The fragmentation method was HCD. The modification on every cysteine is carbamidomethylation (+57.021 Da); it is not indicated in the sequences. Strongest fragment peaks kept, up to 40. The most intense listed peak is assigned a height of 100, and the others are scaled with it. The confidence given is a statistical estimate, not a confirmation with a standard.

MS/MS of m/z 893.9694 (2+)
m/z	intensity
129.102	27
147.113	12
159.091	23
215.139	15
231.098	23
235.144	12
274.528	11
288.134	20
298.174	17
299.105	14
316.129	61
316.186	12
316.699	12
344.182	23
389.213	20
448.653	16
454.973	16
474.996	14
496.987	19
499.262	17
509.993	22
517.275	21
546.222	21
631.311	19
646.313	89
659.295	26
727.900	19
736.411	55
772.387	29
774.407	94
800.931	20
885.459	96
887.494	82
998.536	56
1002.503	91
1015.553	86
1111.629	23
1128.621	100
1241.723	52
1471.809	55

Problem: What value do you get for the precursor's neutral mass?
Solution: Multiplying (m/z − 1.00728) by 2 gives a neutral mass of 1785.924 Da.

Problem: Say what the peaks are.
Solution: 147.113 y1, 389.213 y3, 517.275 y4, 646.313 y5, 774.407 y6, 887.494 y7, 1015.553 y8, 1241.723 y10, 1471.809 y12, 736.411 y12^2, 800.931 y13^2, 316.129 b2, 546.222 b4, 659.295 b5, 772.387 b6, 129.102 y1-H2O, 499.262 y4-H2O, 998.536 y8-NH3, 727.900 y12-NH3^2, 288.134 a2, 631.311 a5, 885.459 parent-NH3^2, 231.098 internal-ET, 344.182 internal-TEL, 159.091 Imm-W

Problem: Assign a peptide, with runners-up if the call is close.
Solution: WETELLQLKEQNQK - 99%

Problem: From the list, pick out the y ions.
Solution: y1, y3, y4, y5, y6, y7, y8, y10, y12 and y13.

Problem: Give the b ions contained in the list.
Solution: b2, b4, b5 and b6.

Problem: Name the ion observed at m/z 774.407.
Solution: That's y6 at m/z 774.407, in other words the last 6 residues (KEQNQK), charge 1+.

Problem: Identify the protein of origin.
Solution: Calcium-binding and coiled-coil domain-containing protein 2 (CALCOCO2, Q13137), residues 205 to 218.